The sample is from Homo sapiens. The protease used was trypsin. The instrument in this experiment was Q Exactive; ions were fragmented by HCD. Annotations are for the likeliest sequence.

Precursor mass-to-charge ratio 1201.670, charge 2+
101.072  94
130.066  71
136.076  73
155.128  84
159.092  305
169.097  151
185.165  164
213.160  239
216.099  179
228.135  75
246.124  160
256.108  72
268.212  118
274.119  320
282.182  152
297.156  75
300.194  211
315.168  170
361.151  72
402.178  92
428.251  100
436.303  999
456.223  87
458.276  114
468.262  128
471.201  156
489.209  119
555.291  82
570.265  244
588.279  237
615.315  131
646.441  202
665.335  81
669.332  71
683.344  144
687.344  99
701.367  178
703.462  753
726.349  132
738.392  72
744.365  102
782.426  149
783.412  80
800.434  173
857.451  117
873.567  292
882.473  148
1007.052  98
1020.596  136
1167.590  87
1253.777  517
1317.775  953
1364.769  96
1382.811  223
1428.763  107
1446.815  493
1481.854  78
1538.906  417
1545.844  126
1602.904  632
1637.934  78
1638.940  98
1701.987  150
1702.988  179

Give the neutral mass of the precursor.
M = (m/z − 1.00728) × 2 = 2401.325 Da.

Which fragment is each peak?
y(1) (155.128), y(2) (268.212), y(4) (436.303), y(6) (646.441), y(7) (703.462), y(9) (873.567), y(10) (1020.596), y(13) (1317.775), y(14) (1446.815), y(16) (1602.904), y(17) (1701.987), b(2) (213.160), b(3) (300.194), b(6) (701.367), b(7) (800.434), b(8) (857.451), y(13)-CH4SO (1253.777), y(14)-CH4SO (1382.811), y(16)-CH4SO (1538.906), b(3)-H2O (282.182), b(4)-H2O (468.262), b(5)-H2O (555.291), b(7)-H2O (782.426), b(7)-NH3 (783.412), a(2) (185.165), internal PA (169.097), internal SQ (216.099), internal QV (228.135), internal SW-CO (246.124), internal SW-H2O (256.108), internal SW (274.119), internal SQV-H2O (297.156), internal SQV (315.168), internal SWS (361.151), internal WSQ (402.178), internal SWSQ (489.209), internal PSIM[Oxidation]GI (615.315), immonium Q (101.072), immonium W (159.092), y(17) isotope (1702.988)

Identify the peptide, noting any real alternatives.
IVSWSQVGVEPSIM[Oxidation]GIGPIPAIK[Label:13C(6)15N(2)]
How sure: very high

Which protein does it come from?
Acetyl-CoA acetyltransferase, cytosolic (ACAT2, Q9BWD1), residues 280 to 302.

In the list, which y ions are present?
y1, y2, y4, y6, y7, y9, y10, y13, y14, y16 and y17.

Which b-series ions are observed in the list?
b2, b3, b6, b7 and b8.

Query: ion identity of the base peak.
m/z 436.303 is y(4): the last 4 residues (PAIK), charge 1+.